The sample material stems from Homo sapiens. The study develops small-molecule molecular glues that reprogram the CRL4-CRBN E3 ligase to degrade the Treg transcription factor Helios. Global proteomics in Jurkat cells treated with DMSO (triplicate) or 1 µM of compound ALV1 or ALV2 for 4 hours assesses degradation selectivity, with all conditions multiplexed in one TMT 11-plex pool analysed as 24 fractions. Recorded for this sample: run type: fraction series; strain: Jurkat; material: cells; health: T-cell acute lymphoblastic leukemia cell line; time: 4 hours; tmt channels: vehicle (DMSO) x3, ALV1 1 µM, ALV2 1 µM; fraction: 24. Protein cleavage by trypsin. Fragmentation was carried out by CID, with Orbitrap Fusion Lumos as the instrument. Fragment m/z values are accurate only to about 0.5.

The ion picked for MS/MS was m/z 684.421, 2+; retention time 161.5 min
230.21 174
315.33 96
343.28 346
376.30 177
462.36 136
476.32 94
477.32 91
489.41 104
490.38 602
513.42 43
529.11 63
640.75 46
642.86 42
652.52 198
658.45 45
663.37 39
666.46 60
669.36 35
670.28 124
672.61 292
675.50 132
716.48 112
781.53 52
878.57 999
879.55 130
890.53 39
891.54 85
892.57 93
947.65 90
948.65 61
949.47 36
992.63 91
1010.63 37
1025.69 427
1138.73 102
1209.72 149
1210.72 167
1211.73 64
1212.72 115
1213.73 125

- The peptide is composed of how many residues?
  Peptide length = 7 residues.

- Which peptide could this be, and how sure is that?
  [+229.1629]-LFPEYLK[+229.1629]
Probability correct: 0.99
Lower-ranked matches: none

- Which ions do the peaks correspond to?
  {"y1": 376.30, "y2": 489.41, "y3": 652.52, "y4": 781.53, "y5": 878.57, "y6": 1025.69, "y6++": 513.42, "b1": 343.28, "b2": 490.38, "b4": 716.48, "b5": 879.55, "b6": 992.63, "a1": 315.33, "a2": 462.36, "p-H2O++": 675.50}

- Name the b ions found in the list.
  b1, b2, b4, b5 and b6.

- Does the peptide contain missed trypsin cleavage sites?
  Count: 0.

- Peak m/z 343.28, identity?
  m/z 343.28 is due to b1, that is, the first residue (L), charge 1+.